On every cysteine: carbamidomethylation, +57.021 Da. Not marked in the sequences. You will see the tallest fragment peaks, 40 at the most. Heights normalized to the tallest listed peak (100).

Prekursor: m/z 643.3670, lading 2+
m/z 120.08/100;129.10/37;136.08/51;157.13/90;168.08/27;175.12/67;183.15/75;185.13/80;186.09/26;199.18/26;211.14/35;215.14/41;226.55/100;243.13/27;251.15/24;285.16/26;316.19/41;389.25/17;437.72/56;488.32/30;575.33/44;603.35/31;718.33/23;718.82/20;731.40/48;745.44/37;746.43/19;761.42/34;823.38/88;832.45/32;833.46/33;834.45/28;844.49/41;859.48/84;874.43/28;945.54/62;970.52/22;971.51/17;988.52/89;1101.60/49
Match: ALLENGIWITR
Chance of being right: 0.99
Alternative assignments: n/a
Share of listed intensity explained: 35%; Bonds covered: 7 of 10; Organism: Fervidobacterium pennivorans; Neutral mass: 1284.719 Da; Stretches of unproven order: A1-L2, G6-I7, I9-T10
Peak identities: 157.13 (a2), 175.12 (y1), 185.13 (b2), 285.16 (internal NGI), 389.25 (y3), 575.33 (y4), 745.44 (y6), 859.48 (y7), 970.52 (y8-H2O), 971.51 (y8-NH3), 988.52 (y8), 1101.60 (y9)

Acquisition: organism=Fervidobacterium pennivorans DSM 9078. The digest was prepared with trypsin. Spectra were acquired on Orbitrap Exploris 480.